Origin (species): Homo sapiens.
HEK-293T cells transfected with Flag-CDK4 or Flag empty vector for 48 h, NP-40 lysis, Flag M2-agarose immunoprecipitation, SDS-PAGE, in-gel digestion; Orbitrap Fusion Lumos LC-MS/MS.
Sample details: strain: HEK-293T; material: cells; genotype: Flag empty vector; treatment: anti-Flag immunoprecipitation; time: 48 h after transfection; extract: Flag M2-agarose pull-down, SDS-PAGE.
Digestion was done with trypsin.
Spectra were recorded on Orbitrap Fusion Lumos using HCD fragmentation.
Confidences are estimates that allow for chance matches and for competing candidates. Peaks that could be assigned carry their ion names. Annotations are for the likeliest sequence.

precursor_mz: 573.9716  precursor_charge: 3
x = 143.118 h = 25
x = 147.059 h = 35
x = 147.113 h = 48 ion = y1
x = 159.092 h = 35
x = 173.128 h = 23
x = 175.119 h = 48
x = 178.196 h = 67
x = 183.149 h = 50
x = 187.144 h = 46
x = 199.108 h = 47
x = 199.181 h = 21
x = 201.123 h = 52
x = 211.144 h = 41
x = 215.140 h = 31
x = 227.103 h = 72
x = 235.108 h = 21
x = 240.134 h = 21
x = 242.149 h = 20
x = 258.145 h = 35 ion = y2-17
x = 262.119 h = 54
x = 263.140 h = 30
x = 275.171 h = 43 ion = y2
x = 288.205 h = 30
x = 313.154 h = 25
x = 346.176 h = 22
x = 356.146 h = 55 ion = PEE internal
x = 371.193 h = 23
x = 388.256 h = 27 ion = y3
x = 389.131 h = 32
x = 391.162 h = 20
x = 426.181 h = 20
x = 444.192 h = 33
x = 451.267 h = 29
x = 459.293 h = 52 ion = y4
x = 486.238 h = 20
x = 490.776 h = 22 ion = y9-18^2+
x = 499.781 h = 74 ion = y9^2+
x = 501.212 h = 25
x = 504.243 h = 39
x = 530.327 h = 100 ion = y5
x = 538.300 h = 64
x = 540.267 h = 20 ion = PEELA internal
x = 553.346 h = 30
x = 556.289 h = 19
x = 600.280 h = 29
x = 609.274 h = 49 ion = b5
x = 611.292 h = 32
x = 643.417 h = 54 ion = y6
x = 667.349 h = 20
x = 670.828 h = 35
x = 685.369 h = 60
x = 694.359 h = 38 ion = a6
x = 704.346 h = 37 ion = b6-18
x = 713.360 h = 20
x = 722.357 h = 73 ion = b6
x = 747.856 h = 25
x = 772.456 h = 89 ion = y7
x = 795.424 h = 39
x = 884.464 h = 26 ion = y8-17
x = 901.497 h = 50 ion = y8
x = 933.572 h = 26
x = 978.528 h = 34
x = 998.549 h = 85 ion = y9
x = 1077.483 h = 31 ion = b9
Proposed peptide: TGLC[+71.0371]YLPEELAALQK, 70%; or another sequence or form, 30%
Measured neutral mass: 1718.893 Da